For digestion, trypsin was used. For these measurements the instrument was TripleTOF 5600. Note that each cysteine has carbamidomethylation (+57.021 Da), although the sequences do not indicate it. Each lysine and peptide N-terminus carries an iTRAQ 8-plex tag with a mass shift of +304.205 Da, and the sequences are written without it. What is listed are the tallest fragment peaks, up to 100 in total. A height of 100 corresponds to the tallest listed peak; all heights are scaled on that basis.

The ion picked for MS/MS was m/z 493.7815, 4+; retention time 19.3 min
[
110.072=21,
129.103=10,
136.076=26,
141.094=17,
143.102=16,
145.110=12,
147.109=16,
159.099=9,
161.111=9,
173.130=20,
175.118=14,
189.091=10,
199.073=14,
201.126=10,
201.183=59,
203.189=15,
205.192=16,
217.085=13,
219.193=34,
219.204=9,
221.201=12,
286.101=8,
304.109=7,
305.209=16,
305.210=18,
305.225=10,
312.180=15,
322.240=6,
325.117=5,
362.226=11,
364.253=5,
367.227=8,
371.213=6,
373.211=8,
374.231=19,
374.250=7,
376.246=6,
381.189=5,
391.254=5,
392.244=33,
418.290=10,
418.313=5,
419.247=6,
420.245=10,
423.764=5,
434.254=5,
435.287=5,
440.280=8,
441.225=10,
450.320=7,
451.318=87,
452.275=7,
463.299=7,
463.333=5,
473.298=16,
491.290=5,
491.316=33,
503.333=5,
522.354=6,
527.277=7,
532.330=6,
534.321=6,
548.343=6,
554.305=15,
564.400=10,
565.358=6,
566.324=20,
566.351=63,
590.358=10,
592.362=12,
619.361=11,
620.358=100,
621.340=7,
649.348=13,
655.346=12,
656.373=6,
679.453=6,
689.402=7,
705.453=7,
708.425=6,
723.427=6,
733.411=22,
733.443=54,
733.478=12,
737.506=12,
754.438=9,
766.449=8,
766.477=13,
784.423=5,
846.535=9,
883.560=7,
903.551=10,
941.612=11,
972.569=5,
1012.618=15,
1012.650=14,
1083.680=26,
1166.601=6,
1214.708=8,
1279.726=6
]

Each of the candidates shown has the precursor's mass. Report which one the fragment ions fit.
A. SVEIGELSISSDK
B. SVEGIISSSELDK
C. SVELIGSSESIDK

C, SVELIGSSESIDK.

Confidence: 99%
Peaks accounted for: a1 364.253, b1 392.244, y1 451.318, b2-H2O 473.298, b2 491.316, y2-H2O 548.343, y2 566.351, a3 592.362, b3 620.358, a4 705.453, b4 733.443, y4 766.449, b5 846.535, b6 903.551, b7-H2O 972.569
Probably mixed in: KFGAAMVTLEHR (4+), giving y2 312.180, y3 441.225, y4 554.305, b3 941.612, b4 1012.650, b5 1083.680